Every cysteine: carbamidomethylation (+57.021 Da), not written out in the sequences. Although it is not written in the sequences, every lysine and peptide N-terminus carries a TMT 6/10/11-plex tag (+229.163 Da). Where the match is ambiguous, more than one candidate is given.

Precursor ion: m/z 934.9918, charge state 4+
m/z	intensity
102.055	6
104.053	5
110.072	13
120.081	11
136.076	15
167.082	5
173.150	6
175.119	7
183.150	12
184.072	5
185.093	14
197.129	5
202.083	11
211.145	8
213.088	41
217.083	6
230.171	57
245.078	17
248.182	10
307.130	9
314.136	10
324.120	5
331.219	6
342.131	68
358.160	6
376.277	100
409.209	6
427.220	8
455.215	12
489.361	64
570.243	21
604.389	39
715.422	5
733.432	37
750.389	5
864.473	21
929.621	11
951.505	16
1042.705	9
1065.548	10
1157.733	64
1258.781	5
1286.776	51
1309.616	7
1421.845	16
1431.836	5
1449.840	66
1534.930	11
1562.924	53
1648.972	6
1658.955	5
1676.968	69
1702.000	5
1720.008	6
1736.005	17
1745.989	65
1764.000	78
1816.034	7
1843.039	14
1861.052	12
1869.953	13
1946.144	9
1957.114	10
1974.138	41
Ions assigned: 376.277 is y(1); 489.361 is y(2); 604.389 is y(3); 733.432 is y(4); 864.473 is y(5); 951.505 is y(6); 1065.548 is y(7); 1309.616 is y(9); 331.219 is b(1); 929.621 is b(4); 1042.705 is b(5); 1157.733 is b(6); 1286.776 is b(7); 1449.840 is b(8); 1562.924 is b(9); 1676.968 is b(10); 1764.000 is b(11); 1861.052 is b(12); 1974.138 is b(13); 715.422 is y(4)-H2O; 1431.836 is b(8)-H2O; 1658.955 is b(10)-H2O; 1745.989 is b(11)-H2O; 1843.039 is b(12)-H2O; 1957.114 is b(13)-NH3; 1258.781 is a(7); 1421.845 is a(8); 1534.930 is a(9); 1648.972 is a(10); 1736.005 is a(11); 1946.144 is a(13); 167.082 is internal SP-H2O; 183.150 is internal PL-CO; 184.072 is internal NS-H2O; 185.093 is internal SP; 202.083 is internal NS; 211.145 is internal PL; 213.088 is internal PD; 217.083 is internal DE-CO; 245.078 is internal DE; 324.120 is internal PDE-H2O; 342.131 is internal PDE; 358.160 is internal LDE; 455.215 is internal LPDE; 570.243 is internal PDEID; 102.055 is imm. E; 104.053 is imm. M; 136.076 is imm. Y; 230.171 is intact tag
Assignment: TLQKLDEYLNSPLPDEIDENSMEDIK, probability 0.99
Elemental formula: C155[13C]12H269N34[15N]3O56S
Theoretical neutral mass: 3735.9373 Da
Matched intensity: 91%
Protein's organism: Homo sapiens

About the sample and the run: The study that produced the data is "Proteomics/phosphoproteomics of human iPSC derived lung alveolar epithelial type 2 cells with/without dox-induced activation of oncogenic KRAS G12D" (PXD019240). The specimen is from Homo sapiens. Recorded for this sample: strain: iPSC line with NKX2-1 GFP and SFTPC tdTomato reporters; material: iPSC-derived alveolar epithelial type 2 cells; genotype: doxycycline-inducible KRAS G12D in AAVS1; extract: whole proteome; tmt mix: doxycycline vs vehicle. Digested with trypsin. Instrument = Q Exactive HF-X. These are deconvoluted peaks, so an ion of higher charge, the precursor included, can appear at its 1+ m/z.